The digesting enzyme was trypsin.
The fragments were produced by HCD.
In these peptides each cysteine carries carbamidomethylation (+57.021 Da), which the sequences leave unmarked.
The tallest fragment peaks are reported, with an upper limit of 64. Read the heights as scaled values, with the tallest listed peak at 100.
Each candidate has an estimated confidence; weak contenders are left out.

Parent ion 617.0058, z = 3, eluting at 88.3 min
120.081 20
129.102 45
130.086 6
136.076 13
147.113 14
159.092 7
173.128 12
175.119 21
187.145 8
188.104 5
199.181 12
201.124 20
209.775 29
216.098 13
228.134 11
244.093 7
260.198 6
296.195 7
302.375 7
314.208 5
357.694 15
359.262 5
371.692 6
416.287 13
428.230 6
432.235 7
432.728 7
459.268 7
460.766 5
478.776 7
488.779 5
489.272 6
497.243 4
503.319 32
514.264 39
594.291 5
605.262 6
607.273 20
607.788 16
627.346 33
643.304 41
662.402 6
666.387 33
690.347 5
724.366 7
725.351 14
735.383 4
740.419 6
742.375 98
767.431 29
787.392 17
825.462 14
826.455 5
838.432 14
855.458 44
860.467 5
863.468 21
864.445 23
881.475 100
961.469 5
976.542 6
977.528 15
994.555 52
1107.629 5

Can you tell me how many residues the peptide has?
It has 17 residues.

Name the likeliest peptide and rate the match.
DIKGDNVLINTYSGVLK
Reliability: 99%
Runners-up: none

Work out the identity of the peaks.
129.102 = y1-H2O; 130.086 = y1-NH3; 136.076 = Imm-Y; 147.113 = y1; 188.104 = internal NT-CO; 201.124 = a2; 216.098 = internal NT; 228.134 = internal IN; 260.198 = y2; 359.262 = y3; 371.692 = b7²⁺; 416.287 = y4; 428.230 = b8²⁺; 432.235 = y8-H2O²⁺; 432.728 = y8-NH3²⁺; 488.779 = y9-H2O²⁺; 489.272 = y9-NH3²⁺; 503.319 = y5; 643.304 = b6; 666.387 = y6; 724.366 = b7-H2O; 725.351 = b7-NH3; 742.375 = b7; 767.431 = y7; 838.432 = b8-NH3; 855.458 = b8; 863.468 = y8-H2O; 864.445 = y8-NH3; 881.475 = y8; 976.542 = y9-H2O; 977.528 = y9-NH3; 994.555 = y9; 1107.629 = y10

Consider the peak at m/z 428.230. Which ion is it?
What appears at m/z 428.230 is b8²⁺, namely the first 8 residues (DIKGDNVL), charge 2+.